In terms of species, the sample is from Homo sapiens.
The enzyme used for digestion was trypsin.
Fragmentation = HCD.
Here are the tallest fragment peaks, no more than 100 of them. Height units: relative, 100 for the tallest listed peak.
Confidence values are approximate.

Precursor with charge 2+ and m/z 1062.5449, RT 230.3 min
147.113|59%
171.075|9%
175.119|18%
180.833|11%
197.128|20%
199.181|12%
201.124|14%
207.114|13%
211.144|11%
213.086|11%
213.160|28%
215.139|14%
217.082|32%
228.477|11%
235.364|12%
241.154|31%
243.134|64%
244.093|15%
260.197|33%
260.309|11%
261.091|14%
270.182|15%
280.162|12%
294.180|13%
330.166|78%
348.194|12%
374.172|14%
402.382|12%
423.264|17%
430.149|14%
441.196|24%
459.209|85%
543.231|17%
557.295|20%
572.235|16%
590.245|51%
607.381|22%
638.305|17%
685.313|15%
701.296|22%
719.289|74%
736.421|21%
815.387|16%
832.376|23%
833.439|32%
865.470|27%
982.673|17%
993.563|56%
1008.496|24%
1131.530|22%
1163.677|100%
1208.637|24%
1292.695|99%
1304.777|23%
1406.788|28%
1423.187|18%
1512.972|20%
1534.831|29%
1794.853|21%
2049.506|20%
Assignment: TDLEMQ[+0.9840]IEGLKEELAYLK (99%)
Chemical formula: C94H154N20O33S | Error: +2.1 ppm | Intensity explained: 63% | Precursor neutral mass: 2123.075 Da
Ions assigned: 147.113 y1 | 215.139 LE-CO internal | 217.082 b2 | 243.134 LE internal | 260.197 y2 | 261.091 EM internal | 330.166 b3 | 348.194 LAY internal | 374.172 LEM internal | 423.264 y3 | 441.196 b4-H2O | 459.209 b4 | 572.235 b5-H2O | 590.245 b5 | 607.381 y5 | 719.289 b6 | 736.421 y6 | 832.376 b7 | 833.439 y14++ | 865.470 y7 | 993.563 y8 | 1131.530 b10 | 1163.677 y10 | 1292.695 y11 | 1534.831 y13